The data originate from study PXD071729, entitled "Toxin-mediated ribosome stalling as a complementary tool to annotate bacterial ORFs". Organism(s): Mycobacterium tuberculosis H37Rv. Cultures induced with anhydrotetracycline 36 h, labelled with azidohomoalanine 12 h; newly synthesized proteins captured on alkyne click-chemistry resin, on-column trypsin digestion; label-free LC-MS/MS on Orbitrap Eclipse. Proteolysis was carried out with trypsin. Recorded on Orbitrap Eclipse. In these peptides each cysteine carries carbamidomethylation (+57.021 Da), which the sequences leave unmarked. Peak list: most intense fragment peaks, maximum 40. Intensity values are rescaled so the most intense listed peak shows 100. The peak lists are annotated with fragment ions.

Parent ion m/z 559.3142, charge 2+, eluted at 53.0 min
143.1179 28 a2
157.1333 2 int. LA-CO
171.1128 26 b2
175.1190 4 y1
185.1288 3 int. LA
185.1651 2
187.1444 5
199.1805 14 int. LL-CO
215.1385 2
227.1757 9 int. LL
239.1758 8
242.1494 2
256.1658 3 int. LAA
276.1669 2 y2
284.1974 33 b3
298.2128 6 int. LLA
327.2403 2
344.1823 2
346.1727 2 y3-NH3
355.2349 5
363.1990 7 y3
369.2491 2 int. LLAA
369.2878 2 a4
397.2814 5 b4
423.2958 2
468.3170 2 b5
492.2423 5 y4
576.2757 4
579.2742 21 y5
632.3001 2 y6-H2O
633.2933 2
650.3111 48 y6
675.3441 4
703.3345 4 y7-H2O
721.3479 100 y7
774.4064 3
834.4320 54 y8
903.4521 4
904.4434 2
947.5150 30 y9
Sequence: AVLLAASESTR 99%
Monoisotopic mass: 1116.6139 Da
Mass error: -0.0 ppm
Protein: NAD(P) transhydrogenase subunit alpha part 1 (pntAa, P96832)
Likely co-fragmented peptide: TLEVVSDAAGR, 2+, precursor 559.30. Ions: b2 215.1385, b3 344.1823, y6 576.2757, y7 675.3441, y8 774.4064, y9 903.4521